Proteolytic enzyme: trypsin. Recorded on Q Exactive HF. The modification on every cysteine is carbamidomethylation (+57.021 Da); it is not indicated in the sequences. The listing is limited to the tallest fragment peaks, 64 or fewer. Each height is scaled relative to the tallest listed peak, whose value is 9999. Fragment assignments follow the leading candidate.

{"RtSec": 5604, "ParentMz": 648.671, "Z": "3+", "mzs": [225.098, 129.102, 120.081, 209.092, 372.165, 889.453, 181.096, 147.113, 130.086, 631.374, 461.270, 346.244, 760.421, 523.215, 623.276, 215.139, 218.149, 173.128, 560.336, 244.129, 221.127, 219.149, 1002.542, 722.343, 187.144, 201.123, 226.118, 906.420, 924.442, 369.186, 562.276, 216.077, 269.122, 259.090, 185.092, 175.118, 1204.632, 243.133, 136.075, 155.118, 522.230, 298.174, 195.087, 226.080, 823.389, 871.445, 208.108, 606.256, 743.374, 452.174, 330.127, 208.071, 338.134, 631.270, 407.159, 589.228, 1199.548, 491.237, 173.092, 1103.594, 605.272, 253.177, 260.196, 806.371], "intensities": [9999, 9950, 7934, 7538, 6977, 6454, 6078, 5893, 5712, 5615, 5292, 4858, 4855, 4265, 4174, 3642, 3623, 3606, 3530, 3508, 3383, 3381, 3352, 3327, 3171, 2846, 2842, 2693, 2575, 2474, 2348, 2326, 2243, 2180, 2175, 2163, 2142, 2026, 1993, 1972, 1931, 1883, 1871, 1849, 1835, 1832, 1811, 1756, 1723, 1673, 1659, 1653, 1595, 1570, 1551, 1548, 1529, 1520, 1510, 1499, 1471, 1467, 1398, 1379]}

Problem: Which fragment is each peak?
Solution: y1-H2O (129.102) | y1-NH3 (130.086) | y1 (147.113) | internal AT (173.092) | internal TL-CO (187.144) | y2-NH3 (201.123) | b2-H2O (208.108) | b2-NH3 (209.092) | internal TL (215.139) | y2 (218.149) | b2 (226.118) | internal LE (243.133) | internal DK (244.129) | internal EE (259.090) | internal EEA (330.127) | b3-NH3 (338.134) | y3 (346.244) | b4-NH3 (452.174) | y4 (461.270) | b5-H2O (522.230) | b5-NH3 (523.215) | y5 (560.336) | b6-H2O (623.276) | y6 (631.374) | b7-H2O (722.343) | y7 (760.421) | b8-H2O (823.389) | y8-H2O (871.445) | y8 (889.453) | b9-H2O (924.442) | y9 (1002.542) | y10 (1103.594) | y11 (1204.632)

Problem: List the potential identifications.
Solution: QPENATVTTLEEAVDKAK, probability 99%

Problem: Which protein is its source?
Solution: Carbamoyl phosphate synthase large chain (carB, B4F2U1, Proteus mirabilis), residues 689 to 706.